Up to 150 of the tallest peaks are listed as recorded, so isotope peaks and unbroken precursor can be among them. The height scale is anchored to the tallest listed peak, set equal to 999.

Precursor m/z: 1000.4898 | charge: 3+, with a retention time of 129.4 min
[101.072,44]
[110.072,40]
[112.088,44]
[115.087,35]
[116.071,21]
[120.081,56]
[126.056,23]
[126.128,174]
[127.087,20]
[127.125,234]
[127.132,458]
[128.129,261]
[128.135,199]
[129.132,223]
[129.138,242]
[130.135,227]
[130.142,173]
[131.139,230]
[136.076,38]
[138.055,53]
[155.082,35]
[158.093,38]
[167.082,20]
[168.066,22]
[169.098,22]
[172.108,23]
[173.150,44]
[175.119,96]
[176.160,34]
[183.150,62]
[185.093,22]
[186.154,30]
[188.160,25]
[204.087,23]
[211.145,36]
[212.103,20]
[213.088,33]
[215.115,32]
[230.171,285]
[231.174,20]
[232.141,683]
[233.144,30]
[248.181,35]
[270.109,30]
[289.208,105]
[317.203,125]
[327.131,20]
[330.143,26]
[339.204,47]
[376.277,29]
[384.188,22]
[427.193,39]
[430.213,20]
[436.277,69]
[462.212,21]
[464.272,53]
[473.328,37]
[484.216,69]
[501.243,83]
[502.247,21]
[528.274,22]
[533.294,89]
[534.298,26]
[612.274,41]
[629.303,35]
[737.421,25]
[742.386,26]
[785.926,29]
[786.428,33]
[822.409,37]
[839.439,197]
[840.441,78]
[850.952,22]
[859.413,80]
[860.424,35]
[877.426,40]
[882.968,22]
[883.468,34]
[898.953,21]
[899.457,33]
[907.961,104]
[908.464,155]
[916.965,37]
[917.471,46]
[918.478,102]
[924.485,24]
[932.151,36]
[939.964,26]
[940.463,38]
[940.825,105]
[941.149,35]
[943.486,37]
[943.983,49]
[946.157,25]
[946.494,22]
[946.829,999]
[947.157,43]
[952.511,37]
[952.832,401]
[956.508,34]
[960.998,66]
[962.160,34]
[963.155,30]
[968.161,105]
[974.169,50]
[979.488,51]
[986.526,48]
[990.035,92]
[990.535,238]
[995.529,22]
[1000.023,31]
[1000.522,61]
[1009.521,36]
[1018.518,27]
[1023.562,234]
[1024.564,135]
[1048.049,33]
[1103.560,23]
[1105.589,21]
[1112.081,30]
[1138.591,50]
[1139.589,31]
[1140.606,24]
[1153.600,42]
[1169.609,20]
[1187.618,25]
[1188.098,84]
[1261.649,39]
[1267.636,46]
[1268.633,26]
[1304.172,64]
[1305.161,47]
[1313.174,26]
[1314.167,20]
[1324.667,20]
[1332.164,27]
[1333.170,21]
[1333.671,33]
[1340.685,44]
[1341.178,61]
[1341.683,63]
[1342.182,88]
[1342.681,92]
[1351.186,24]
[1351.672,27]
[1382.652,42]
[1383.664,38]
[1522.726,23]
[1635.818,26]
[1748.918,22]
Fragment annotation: 232.141 y2, 127.132 reporter, 230.171 tag ion, 128.129 reporter, 129.138 reporter, 127.125 reporter, 1023.562 y10, 131.139 reporter, 130.135 reporter, 129.132 reporter, 128.135 reporter, 839.439 y8, 126.128 reporter, 130.142 reporter, 1024.564 y10 13C, 317.203 b1, 289.208 a1, 175.119 y1, 990.035 y18^2+, 533.294 b3-H3PO4, 501.243 y5, 840.441 y8 13C, 484.216 y5-NH3, 436.277 a2, 120.081 imm(F), 464.272 b2, 1138.591 y11, 339.204 internal-PLQ, 1267.636 y12, 101.072 imm(Q), 112.088 imm(R-NH3), 1382.652 y13, 612.274 y6-NH3, 427.193 y4-NH3, 158.093 y1-NH3, 1383.664 y13 13C, 940.463 b14-H3PO4^2+ 13C, 822.409 y8-NH3, 629.303 y6, 883.468 y16^2+ 13C, 215.115 y2-NH3, 1139.589 y11 13C, 233.144 y2 13C, 270.109 internal-GPD, 330.143 y3-NH3, 1268.633 y12 13C, 534.298 b3-H3PO4 13C, 742.386 y7, 939.964 b14-H3PO4^2+, 924.485 y17-H2O^2+, 882.968 y16^2+, 502.247 y5 13C, 327.131 internal-GPDG, 231.174 tag ion 13C
Suggested sequence: [TMT6plex]-SFS[Phospho]M[Oxidation]QDLTLIRDEDALPLQGPDGR - strong, 95%
Modifications: a TMT 6/10/11-plex tag on the N-terminus, phosphorylation on S3 and oxidation on M4
Calculated monoisotopic mass: 2998.4310 Da
Error: +5.5 ppm
Share of listed intensity explained: 52%
Backbone bonds with an ion: 14 of 23
Organism: Mus musculus
Neutral mass: 2998.448 Da
Stretches of unproven order: S3-D6, L7-T8, L9-R11, A15-L16, G20-D22

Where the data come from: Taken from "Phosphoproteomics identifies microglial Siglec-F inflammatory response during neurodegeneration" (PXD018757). Sample organism: Mus musculus. Recorded for this sample: method: TMT labelled, phosphopeptide enrichment, LC-MS/MS. Protease: trypsin. Fragmented using HCD.